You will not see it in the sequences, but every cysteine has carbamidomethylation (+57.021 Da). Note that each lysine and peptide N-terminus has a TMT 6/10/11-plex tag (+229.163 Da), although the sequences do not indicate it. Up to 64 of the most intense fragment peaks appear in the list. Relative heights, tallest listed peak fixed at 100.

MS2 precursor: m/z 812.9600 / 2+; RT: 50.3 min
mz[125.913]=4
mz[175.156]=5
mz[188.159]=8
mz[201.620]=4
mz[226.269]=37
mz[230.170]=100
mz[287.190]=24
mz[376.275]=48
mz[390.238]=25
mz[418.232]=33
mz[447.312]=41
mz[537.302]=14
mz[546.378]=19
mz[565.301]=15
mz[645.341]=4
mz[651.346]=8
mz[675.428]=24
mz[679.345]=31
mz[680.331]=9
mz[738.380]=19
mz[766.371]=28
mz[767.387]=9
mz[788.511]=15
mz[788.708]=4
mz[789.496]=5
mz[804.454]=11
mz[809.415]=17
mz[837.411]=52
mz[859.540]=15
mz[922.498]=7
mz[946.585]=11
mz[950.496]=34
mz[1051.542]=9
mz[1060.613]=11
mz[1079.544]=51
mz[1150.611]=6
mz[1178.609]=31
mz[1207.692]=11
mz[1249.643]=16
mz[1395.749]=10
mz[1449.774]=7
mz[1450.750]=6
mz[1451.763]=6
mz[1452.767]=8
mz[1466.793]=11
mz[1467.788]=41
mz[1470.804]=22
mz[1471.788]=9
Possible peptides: {"GMFNSALEVAK": "firm"}
Molecular formula: C67[13C]8H123N15[15N]2O20S
Calculated monoisotopic mass: 1623.9060 Da
Error: -0.3 ppm
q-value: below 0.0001
Species: Homo sapiens
Residues the ladder does not order: none
Assignments:
* 376.275 = y1
* 447.312 = y2
* 546.378 = y3
* 675.428 = y4
* 788.511 = y5
* 859.540 = y6
* 946.585 = y7
* 1060.613 = y8
* 1207.692 = y9
* 287.190 = b1
* 418.232 = b2
* 565.301 = b3
* 679.345 = b4
* 766.371 = b5
* 837.411 = b6
* 950.496 = b7
* 1079.544 = b8
* 1178.609 = b9
* 1249.643 = b10
* 390.238 = a2
* 537.302 = a3
* 651.346 = a4
* 738.380 = a5
* 809.415 = a6
* 922.498 = a7
* 1051.542 = a8
* 1150.611 = a9
* 804.454 = precursor-NH3++
* 230.170 = tag ion

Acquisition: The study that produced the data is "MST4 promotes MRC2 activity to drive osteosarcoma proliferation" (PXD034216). The biological material was derived from Homo sapiens. Sample details: strain: SaOS-2; material: osteosarcoma cells; tmt mix: MST4 overexpression and empty vector control, three replicates each. Protease: trypsin. How were the spectra acquired? On Orbitrap Fusion, using HCD.